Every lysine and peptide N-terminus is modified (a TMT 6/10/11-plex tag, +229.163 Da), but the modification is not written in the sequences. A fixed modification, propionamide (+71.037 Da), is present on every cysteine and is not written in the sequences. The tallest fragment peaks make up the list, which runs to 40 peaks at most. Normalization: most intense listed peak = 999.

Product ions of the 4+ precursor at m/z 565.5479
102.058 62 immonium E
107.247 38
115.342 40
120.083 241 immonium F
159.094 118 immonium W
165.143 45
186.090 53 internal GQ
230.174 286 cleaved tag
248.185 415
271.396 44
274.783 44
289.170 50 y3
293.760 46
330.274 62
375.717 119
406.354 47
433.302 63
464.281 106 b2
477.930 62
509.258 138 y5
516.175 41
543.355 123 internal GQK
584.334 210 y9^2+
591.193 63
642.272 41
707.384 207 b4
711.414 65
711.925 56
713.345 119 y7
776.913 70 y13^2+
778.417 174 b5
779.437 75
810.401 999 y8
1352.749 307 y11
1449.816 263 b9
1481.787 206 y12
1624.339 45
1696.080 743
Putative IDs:
#1 FSWGAEGQKPGFGYGGR (confidence 90%)
Molecular formula: C99[13C]8H153N25[15N]2O27 | Calculated mass: 2258.1638 Da | Precursor error: -0.6 ppm | Matched intensity: 63% | Cleavages seen: 9 of 16 | Residues the ladder does not order: F1-S2, W3-G4, G7-Q8, G11-F12, G13-Y14, G15-R17

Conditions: The specimen is from Mus musculus. Recorded for this sample: material: brain myelin; mixed conditions: wild type and FA2H knockout at 6, 13 and 17 months. Protease for the digest: trypsin. Instrument | LTQ Orbitrap Velos. Processing: isotope clusters collapsed and converted to charge 1; other peaks left as measured.